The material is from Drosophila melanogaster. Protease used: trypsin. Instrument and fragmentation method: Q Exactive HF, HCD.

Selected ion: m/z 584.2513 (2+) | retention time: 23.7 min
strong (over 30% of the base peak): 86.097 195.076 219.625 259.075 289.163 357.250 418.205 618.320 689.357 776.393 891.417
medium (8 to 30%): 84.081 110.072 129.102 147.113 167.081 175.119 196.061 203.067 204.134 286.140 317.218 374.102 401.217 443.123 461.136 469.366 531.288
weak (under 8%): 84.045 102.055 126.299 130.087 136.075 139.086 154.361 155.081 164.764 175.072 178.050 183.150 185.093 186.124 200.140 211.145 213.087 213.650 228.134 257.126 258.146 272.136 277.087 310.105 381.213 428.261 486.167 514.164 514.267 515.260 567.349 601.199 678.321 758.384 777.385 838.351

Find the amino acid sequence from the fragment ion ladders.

Precursor m/z = 584.2513, charge = 2+, neutral mass = 1166.488 Da.

y ladder as read from the C-terminus, with water plus a proton (19.018) as the base:
y1 175.119: +156.101 = R
y2 289.163: +114.044 = N
y3 418.205: +129.042 = E
y4 531.288: +113.083 = L/I
y5 618.320: +87.032 = S
y6 689.357: +71.037 = A
y7 776.393: +87.036 = S
y8 891.417: +115.024 = D
MH+ minus the last y ion: 276.08 = perhaps E + M(+15.99) (order unknown)

What the steps support is {276.08}DSASLENR; they leave the rest open. Mass does not tell L from I, so L stands for either.

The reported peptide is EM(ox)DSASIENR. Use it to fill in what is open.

276.08 = EM(ox) (calculated 276.078)
Its calculated mass is 1166.487 Da, and the precursor gives 1166.488.

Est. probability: 99%
Peaks accounted for: 84.045 [Imm-E-H2O] | 86.097 [Imm-L/I] | 102.055 [a(1)] | 175.072 [internal-DS-CO] | 175.119 [y(1)] | 203.067 [internal-DS] | 213.087 [b(2)-CH4SO] | 259.075 [b(2)-H2O] | 272.136 [y(2)-NH3] | 277.087 [b(2)] | 289.163 [y(2)] | 374.102 [b(3)-H2O] | 418.205 [y(3)] | 461.136 [b(4)-H2O] | 514.267 [y(4)-NH3] | 531.288 [y(4)] | 618.320 [y(5)] | 689.357 [y(6)] | 758.384 [y(7)-H2O] | 776.393 [y(7)] | 891.417 [y(8)]